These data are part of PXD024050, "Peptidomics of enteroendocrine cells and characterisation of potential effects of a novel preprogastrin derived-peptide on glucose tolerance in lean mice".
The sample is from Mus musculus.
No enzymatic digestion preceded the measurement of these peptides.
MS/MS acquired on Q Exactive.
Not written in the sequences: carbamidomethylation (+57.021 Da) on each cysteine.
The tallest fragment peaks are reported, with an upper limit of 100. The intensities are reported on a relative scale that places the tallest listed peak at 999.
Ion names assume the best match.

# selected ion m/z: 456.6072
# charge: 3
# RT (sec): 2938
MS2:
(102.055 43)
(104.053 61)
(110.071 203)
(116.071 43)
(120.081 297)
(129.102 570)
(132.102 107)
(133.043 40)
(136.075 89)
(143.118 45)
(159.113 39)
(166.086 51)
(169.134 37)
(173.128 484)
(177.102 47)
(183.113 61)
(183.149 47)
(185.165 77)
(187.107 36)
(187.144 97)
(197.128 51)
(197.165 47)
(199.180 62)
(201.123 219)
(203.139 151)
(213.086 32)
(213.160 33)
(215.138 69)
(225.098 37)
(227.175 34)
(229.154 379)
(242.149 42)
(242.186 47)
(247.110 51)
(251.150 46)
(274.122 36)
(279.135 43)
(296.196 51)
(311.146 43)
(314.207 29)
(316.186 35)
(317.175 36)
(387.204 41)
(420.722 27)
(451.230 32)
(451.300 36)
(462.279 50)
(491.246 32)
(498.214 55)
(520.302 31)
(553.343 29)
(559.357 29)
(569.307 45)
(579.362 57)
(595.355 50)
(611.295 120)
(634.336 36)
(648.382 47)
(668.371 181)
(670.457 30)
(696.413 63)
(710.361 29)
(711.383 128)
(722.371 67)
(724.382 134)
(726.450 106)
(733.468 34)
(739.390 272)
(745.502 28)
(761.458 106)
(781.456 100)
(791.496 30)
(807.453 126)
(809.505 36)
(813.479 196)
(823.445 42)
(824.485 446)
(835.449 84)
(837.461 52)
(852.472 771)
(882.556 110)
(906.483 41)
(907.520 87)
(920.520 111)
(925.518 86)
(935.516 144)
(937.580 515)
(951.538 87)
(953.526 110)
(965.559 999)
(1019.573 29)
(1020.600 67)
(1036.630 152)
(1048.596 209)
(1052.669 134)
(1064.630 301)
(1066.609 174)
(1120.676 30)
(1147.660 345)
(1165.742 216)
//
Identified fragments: 203.139 y2, 242.186 b2, 579.362 b5, 739.390 b6, 852.472 b7, 965.559 b8, 1064.630 b9, 169.134 b3-H2O²⁺, 722.371 b6-NH3, 835.449 b7-NH3, 1147.660 b10-H2O, 824.485 a7, 1036.630 a9, 296.196 internal LLS-H2O, 314.207 internal LLS, 387.204 internal CLL, 498.214 internal LSHC, 110.071 immonium H, 133.043 immonium C(cam)
Putative peptide: KLLSHCLLVTLA (confidence 99%)
PTMs: only the fixed ones
Chemical formula: C62H110N16O16S
Calculated mass: 1366.8006 Da
Mass error: -0.6 ppm
Bond coverage: 7 of 11
Neutral mass: 1366.800 Da
Residues whose order the peaks leave open: K1-L2, L3-H5, L11-A12